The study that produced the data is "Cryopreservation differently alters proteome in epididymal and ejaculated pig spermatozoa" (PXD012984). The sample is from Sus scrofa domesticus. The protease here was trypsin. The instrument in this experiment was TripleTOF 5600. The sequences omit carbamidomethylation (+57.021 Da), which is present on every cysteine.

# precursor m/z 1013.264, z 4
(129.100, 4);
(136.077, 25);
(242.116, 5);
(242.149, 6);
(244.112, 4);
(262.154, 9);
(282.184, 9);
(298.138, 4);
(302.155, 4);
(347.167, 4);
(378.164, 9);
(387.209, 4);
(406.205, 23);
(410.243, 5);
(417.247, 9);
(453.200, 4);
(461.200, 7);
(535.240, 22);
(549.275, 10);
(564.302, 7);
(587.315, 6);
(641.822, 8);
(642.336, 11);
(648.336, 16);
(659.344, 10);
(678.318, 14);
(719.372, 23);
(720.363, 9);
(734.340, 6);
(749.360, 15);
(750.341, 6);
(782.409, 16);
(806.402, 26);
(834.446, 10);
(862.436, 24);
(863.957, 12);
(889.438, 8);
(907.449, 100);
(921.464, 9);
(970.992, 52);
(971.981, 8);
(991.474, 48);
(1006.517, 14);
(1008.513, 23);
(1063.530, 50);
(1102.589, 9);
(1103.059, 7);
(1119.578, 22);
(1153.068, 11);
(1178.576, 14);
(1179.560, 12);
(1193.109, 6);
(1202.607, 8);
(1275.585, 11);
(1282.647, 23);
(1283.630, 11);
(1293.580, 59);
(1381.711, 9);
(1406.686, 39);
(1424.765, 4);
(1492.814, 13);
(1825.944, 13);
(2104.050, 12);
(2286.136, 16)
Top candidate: RASAYEALEKYPLAYVDYVTVLQIDDGVTSALEGSSR, probability 0.99
Elemental formula: C180H281N45O61 | Calculated mass: 4049.0270 Da | Bond coverage: 24 of 36
Marked peaks:
(129.100, 4) "?";
(136.077, 25) "imm(Y)";
(242.116, 5) "?";
(242.149, 6) "internal LQ";
(244.112, 4) "?";
(262.154, 9) "y2+";
(282.184, 9) "internal PLA";
(298.138, 4) "?";
(302.155, 4) "?";
(347.167, 4) "?";
(378.164, 9) "internal YVD";
(387.209, 4) "?";
(406.205, 23) "y4+";
(410.243, 5) "?";
(417.247, 9) "?";
(453.200, 4) "?";
(461.200, 7) "?";
(535.240, 22) "y5+";
(549.275, 10) "b5+";
(564.302, 7) "?";
(587.315, 6) "?";
(641.822, 8) "b11++";
(642.336, 11) "?";
(648.336, 16) "y6+";
(659.344, 10) "internal PLAYVD";
(678.318, 14) "b6+";
(719.372, 23) "y7+";
(720.363, 9) "?";
(734.340, 6) "?";
(749.360, 15) "b7+";
(750.341, 6) "?";
(782.409, 16) "b14++";
(806.402, 26) "y8+";
(834.446, 10) "a8+";
(862.436, 24) "b8+";
(863.957, 12) "b15++";
(889.438, 8) "y9-H2O+";
(907.449, 100) "y9+";
(921.464, 9) "?";
(970.992, 52) "b17++";
(971.981, 8) "?";
(991.474, 48) "b9+";
(1006.517, 14) "y10+";
(1008.513, 23) "?";
(1063.530, 50) "y11+";
(1102.589, 9) "?";
(1103.059, 7) "?";
(1119.578, 22) "b10+";
(1153.068, 11) "?";
(1178.576, 14) "y12+";
(1179.560, 12) "?";
(1193.109, 6) "b21-H2O++";
(1202.607, 8) "?";
(1275.585, 11) "y13-H2O+";
(1282.647, 23) "b11+";
(1283.630, 11) "?";
(1293.580, 59) "y13+";
(1381.711, 9) "?";
(1406.686, 39) "y14+";
(1424.765, 4) "?";
(1492.814, 13) "?";
(1825.944, 13) "b16+";
(2104.050, 12) "b18+";
(2286.136, 16) "b20-H2O+"